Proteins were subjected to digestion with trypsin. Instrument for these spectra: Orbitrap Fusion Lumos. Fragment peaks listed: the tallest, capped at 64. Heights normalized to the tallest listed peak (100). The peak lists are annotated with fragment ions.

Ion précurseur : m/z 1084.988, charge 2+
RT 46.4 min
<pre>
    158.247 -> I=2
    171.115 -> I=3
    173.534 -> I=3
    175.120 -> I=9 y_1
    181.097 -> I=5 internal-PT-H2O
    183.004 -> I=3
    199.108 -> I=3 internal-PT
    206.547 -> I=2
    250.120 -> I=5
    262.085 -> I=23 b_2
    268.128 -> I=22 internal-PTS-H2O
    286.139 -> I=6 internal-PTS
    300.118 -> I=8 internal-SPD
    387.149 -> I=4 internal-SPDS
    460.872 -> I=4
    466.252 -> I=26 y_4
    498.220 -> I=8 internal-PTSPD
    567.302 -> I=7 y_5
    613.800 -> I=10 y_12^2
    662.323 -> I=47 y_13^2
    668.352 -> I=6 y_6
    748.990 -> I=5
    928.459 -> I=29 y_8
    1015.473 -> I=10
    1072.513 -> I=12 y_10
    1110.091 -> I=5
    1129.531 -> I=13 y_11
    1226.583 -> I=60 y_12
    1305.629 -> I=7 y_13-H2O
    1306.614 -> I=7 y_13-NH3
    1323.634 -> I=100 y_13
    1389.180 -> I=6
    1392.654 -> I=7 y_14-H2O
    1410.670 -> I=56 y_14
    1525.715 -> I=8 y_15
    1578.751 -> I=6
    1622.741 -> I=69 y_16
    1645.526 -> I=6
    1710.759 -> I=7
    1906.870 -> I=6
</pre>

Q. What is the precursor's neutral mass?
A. Computed: 2167.961 Da. Method: (m/z − 1.00728) × 2.

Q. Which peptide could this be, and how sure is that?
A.
1. TC[Carbamidomethyl]PTSPDSPPGGSPYTTPGHR 99%

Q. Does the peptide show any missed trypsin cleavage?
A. Missed cleavages: none.

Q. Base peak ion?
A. m/z 1323.634 is assigned as y_13, that is, the last 13 residues (PPGGSPYTTPGHR), charge 1+.

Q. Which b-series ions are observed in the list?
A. b2.